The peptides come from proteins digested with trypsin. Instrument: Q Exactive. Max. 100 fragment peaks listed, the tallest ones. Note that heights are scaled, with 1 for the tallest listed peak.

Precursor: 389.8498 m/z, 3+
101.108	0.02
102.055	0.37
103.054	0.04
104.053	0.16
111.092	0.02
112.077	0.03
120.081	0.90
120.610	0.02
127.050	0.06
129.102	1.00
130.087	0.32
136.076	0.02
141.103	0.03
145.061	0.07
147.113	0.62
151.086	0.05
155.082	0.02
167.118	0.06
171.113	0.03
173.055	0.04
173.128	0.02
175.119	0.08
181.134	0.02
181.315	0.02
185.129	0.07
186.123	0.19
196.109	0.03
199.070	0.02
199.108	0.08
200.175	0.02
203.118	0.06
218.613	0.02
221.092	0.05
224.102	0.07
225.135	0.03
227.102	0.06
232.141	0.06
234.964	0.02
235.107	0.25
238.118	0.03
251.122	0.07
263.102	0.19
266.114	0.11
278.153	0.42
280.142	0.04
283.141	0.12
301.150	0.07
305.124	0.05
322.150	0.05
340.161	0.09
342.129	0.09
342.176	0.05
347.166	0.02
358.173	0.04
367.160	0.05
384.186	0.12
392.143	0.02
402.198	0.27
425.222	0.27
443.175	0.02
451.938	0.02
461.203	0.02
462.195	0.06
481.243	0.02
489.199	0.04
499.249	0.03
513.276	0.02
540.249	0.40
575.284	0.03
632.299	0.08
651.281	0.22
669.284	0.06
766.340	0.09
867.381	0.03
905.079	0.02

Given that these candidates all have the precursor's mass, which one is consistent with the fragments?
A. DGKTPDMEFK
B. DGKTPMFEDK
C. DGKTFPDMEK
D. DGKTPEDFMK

The answer is D. Matched b and y ions: 8 for A, 8 for B, 6 for C and 11 for D.

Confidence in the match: high, 99%
Peaks accounted for:
m/z 129.102: y1-H2O
m/z 120.081: imm. F
m/z 147.113: y1
m/z 278.153: y2
m/z 540.249: y4
m/z 102.055: imm. E
m/z 130.087: y1-NH3
m/z 402.198: b4
m/z 425.222: y3
m/z 235.107: int. DF-CO
m/z 651.281: y5-H2O
m/z 186.123: int. GK
m/z 263.102: int. DF
m/z 104.053: imm. M
m/z 283.141: b3-H2O
m/z 384.186: b4-H2O
m/z 766.340: y6
m/z 342.129: int. PED
m/z 199.108: int. TP
m/z 301.150: b3
m/z 145.061: a2
m/z 669.284: y5
m/z 227.102: int. PE
m/z 173.055: b2
m/z 489.199: int. PEDF
m/z 171.113: int. TP-CO
m/z 867.381: y7
m/z 499.249: b5
m/z 392.143: int. EDF
m/z 481.243: b5-H2O
m/z 443.175: int. TPED
m/z 101.108: imm. K